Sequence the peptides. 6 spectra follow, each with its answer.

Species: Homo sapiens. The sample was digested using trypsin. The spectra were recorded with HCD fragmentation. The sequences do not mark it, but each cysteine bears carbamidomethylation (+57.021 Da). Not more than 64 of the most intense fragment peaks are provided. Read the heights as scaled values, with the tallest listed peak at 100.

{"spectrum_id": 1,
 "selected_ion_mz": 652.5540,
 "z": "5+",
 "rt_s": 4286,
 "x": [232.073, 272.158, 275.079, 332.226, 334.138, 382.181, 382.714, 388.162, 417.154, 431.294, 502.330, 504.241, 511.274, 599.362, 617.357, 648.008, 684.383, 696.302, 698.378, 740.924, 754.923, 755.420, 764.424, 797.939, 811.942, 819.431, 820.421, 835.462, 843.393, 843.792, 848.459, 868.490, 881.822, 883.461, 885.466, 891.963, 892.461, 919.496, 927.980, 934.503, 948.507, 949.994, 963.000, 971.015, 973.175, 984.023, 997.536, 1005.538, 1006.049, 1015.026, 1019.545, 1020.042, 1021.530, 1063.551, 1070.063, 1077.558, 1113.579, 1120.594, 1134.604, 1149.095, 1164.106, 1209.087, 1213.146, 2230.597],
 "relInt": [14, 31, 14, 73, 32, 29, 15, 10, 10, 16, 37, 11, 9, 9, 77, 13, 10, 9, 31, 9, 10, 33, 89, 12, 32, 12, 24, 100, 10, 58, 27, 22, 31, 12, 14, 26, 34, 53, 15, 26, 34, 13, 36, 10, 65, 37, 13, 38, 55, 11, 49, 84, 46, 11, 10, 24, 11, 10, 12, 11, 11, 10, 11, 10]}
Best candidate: TVAACNLPIVRGPCRAFIQLWAFDAVKGK (confidence 90%)
Modifications: only the fixed ones | Calculated monoisotopic mass: 3257.7318 Da | Protein match: Protein AMBP (AMBP, P02760) | Residues: 283-311 | Taxon: Homo sapiens | Measured neutral mass: 3257.734 Da
Peak labels: b3 at 272.158; y3 at 332.226; AFD internal at 334.138; y7++ at 382.714; CNL internal at 388.162; AACN internal at 417.154; y4 at 431.294; y5 at 502.330; y9++ at 511.274; y6 at 617.357; y7 at 764.424; y8 at 835.462; y22+++ at 843.792; y24+++ at 919.496; y9 at 1021.530

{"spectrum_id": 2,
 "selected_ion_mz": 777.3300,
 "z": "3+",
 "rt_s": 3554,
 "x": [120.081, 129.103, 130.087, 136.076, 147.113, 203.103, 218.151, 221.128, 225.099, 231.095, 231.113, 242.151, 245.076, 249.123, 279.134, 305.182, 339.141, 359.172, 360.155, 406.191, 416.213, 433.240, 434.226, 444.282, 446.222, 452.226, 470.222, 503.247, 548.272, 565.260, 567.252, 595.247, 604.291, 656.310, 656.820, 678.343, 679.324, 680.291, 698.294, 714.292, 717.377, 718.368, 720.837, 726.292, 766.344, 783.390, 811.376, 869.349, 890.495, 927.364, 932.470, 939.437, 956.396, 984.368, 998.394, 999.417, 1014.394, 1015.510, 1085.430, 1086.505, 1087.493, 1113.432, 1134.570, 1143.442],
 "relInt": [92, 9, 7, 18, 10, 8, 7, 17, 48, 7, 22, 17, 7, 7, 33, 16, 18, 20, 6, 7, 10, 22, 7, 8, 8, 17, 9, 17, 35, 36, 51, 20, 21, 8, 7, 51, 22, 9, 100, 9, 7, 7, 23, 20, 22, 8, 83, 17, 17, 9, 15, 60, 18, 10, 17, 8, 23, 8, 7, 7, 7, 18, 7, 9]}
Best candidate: SHNLDMIQFTESCSMDQ(deam)SAK (confidence 98%)
Modifications: deamidation on Q17 | Calculated monoisotopic mass: 2328.9661 Da | Protein match: Cathepsin E (CTSE, P14091) | Residues: 48-67 | Taxon: Homo sapiens | Measured neutral mass: 2328.968 Da
Peak labels: imm F at 120.081; y1-H2O at 129.103; y1-NH3 at 130.087; y1 at 147.113; y2 at 218.151; FT-CO internal at 221.128; b2 at 225.099; FT-H2O internal at 231.113; IQ internal at 242.151; DQ(deam) internal at 245.076; FT internal at 249.123; y3 at 305.182; b3 at 339.141; b7++ at 406.191; y4-H2O at 416.213; y4 at 434.226; b4 at 452.226; b8++ at 470.222; b5 at 567.252; y6 at 680.291; b6 at 698.294; b7 at 811.376; y8 at 927.364; b8 at 939.437; y9 at 1014.394; b9 at 1086.505; y10 at 1143.442

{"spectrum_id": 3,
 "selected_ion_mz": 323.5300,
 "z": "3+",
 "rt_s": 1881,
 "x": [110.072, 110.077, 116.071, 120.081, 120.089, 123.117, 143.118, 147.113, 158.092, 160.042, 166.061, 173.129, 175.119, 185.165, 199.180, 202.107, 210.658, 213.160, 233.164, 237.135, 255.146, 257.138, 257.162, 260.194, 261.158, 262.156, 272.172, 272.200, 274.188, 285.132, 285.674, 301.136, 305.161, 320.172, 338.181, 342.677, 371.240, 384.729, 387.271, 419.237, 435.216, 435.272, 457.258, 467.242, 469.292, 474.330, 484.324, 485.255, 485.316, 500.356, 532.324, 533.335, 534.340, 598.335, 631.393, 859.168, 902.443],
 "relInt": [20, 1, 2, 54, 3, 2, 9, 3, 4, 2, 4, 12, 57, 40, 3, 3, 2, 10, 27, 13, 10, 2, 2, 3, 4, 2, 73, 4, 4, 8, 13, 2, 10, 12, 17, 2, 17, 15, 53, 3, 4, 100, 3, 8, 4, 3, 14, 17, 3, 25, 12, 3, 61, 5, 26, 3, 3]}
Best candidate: TVHFIVPR (confidence 90%)
Modifications: none | Calculated monoisotopic mass: 967.5603 Da | Protein match: Phosphatidylinositol-3,5-bisphosphate 3-phosphatase MTMR6 (MTMR6, Q9Y217) | Residues: 77-84 | Taxon: Homo sapiens | Measured neutral mass: 967.568 Da
Peak labels: imm H at 110.072; imm F at 120.081; y1-NH3 at 158.092; a2 at 173.129; y1 at 175.119; IV-CO internal at 185.165; IV internal at 213.160; FI-CO internal at 233.164; VH internal at 237.135; y2-NH3 at 255.146; FI internal at 261.158; y2 at 272.172; b3-H2O at 320.172; b3 at 338.181; y3 at 371.240; y6++ at 384.729; a4 at 457.258; b4-H2O at 467.242; y4 at 484.324; b4 at 485.255; b5 at 598.335; y5 at 631.393

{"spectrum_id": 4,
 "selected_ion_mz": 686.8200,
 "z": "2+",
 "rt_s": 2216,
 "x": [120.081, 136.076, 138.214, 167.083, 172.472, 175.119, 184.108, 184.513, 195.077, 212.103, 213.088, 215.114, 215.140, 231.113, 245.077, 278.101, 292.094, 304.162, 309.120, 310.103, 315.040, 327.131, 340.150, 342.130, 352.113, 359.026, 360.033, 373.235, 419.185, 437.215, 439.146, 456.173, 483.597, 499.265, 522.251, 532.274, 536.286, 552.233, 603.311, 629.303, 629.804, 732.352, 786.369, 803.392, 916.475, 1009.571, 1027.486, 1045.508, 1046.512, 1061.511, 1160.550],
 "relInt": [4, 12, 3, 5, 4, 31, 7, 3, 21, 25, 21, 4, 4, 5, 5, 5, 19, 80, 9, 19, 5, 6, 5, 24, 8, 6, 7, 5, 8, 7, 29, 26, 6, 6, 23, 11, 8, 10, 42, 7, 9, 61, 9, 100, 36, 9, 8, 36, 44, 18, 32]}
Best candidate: NPDELAEALDER with an M+1 precursor (confidence 90%)
Modifications: none | Calculated monoisotopic mass: 1370.6314 Da | Protein match: PDZ domain-containing protein GIPC1 (GIPC1, O14908) | Residues: 296-307 | Taxon: Homo sapiens | Measured neutral mass: 1371.625 Da (M+1 peak)
Peak labels: y1 at 175.119; a2 at 184.108; b2-NH3 at 195.077; b2 at 212.103; PD internal at 213.088; DE internal at 245.077; y2 at 304.162; b3-H2O at 309.120; b3-NH3 at 310.103; b3 at 327.131; PDE internal at 342.130; y3 at 419.185; b4-NH3 at 439.146; b4 at 456.173; y4 at 532.274; b5-NH3 at 552.233; y5 at 603.311; y11++ at 629.303; y11++ M+1 at 629.804; y6 at 732.352; y7-NH3 at 786.369; y7 at 803.392; y8 at 916.475; y9 at 1045.508; y9 M+1 at 1046.512; y10 at 1160.550

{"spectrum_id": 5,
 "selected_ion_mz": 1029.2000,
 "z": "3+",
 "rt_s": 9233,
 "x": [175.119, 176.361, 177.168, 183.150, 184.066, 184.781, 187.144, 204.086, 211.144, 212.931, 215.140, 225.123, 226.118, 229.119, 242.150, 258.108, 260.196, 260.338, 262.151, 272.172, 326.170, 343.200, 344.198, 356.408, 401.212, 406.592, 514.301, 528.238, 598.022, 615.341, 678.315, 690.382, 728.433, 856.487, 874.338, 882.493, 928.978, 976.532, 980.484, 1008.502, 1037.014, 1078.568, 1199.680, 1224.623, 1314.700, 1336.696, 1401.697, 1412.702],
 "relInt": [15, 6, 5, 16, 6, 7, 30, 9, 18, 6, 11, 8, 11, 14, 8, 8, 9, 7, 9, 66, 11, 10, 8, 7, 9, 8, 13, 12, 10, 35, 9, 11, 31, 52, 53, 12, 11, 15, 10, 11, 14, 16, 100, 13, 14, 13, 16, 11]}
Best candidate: VELLSASSLLPLDSN(deam)GSSDPFVQLTLEPR (confidence 90%)
Modifications: deamidation on N15 | Calculated monoisotopic mass: 3084.5867 Da | Protein match: Protein unc-13 homolog D (UNC13D, Q70J99) | Residues: 929-957 | Taxon: Homo sapiens | Measured neutral mass: 3084.578 Da
Peak labels: y1 at 175.119; LP-CO internal at 183.150; LT-CO internal at 187.144; LP internal at 211.144; LT internal at 215.140; b2 at 229.119; QL internal at 242.150; y2 at 272.172; PLD internal at 326.170; QLT internal at 343.200; PFV internal at 344.198; y3 at 401.212; y4 at 514.301; y5 at 615.341; y6 at 728.433; y7 at 856.487; b9-H2O at 882.493; y19++ at 1037.014; y10 at 1199.680; y11 at 1314.700

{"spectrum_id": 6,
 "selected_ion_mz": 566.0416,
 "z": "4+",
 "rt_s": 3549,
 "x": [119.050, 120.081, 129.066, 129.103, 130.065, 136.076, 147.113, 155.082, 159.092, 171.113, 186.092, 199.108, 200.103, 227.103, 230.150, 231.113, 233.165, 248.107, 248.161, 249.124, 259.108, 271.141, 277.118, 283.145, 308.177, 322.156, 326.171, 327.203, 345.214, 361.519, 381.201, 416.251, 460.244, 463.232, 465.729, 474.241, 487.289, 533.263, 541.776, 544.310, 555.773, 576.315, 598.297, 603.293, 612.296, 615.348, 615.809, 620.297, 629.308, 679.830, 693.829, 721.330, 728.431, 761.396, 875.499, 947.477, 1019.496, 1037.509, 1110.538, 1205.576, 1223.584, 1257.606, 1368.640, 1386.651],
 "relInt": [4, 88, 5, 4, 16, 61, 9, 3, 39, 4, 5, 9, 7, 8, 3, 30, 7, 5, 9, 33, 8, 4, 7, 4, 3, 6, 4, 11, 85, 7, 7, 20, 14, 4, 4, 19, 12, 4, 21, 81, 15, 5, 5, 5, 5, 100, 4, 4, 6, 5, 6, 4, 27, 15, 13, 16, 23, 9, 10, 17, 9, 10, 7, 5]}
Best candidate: EFPEVHLGQWYFIAGAAPTK (confidence 99%)
Modifications: none | Calculated monoisotopic mass: 2260.1317 Da | Protein match: Apolipoprotein M (APOM, O95445) | Residues: 38-57 | Taxon: Homo sapiens | Measured neutral mass: 2260.137 Da
Peak labels: imm F at 120.081; AG internal at 129.066; y1-H2O at 129.103; imm Y at 136.076; y1 at 147.113; imm W at 159.092; LG internal at 171.113; PT internal at 199.108; AGA internal at 200.103; PE internal at 227.103; y2-H2O at 230.150; y2 at 248.161; a2 at 249.124; b2-H2O at 259.108; AGAA internal at 271.141; b2 at 277.118; y7++ at 308.177; PEV internal at 326.171; y3-H2O at 327.203; y3 at 345.214; y4 at 416.251; PEVH internal at 463.232; y5 at 487.289; y6 at 544.310; PEVHL internal at 576.315; b10-H2O++ at 603.293; b10++ at 612.296; y7 at 615.348; b11++ at 693.829; b6-H2O at 721.330; y8 at 728.431; y9 at 875.499; b9-H2O at 1019.496; b9 at 1037.509; b10-H2O at 1205.576; b10 at 1223.584; b11-H2O at 1368.640; b11 at 1386.651